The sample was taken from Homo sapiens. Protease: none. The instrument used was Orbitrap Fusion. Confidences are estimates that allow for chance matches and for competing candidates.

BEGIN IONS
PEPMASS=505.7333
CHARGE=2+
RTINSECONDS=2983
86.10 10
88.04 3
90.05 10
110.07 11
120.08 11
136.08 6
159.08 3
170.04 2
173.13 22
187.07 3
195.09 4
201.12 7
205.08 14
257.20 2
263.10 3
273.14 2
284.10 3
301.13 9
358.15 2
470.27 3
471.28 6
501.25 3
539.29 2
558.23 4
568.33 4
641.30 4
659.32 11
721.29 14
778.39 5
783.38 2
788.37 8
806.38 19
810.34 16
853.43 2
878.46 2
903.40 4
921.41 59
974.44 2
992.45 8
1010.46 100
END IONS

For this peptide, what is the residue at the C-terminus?
A, alanine.

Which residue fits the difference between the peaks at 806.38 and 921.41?
Taking the difference yields 115.03, in agreement with aspartate (D), residue mass 115.03.

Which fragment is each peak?
immonium L/I 86.10, immonium D 88.04, y1 90.05, immonium H 110.07, immonium F 120.08, immonium Y 136.08, internal-GT 159.08, a2 173.13, y2-H2O 187.07, internal-HG 195.09, b2 201.12, y2 205.08, internal-FD 263.10, internal-YH-CO 273.14, internal-YH 301.13, internal-YHG 358.15, b4 501.25, b6-H2O 641.30, b6 659.32, a7 778.39, b7-H2O 788.37, b7 806.38, y7 810.34, b8-H2O 903.40, b8 921.41, precursor 1010.46

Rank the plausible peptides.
{"SLYHGTFDA": 0.99}

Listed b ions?
b2, b4, b6, b7 and b8.

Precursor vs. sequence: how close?
The calculated value is m/z 505.7325, and the resulting error is +1.5 ppm.

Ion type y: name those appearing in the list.
y1, y2 and y7.

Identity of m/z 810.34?
The peak at m/z 810.34 is the ion y7, which here means the last 7 residues (YHGTFDA), charge 1+.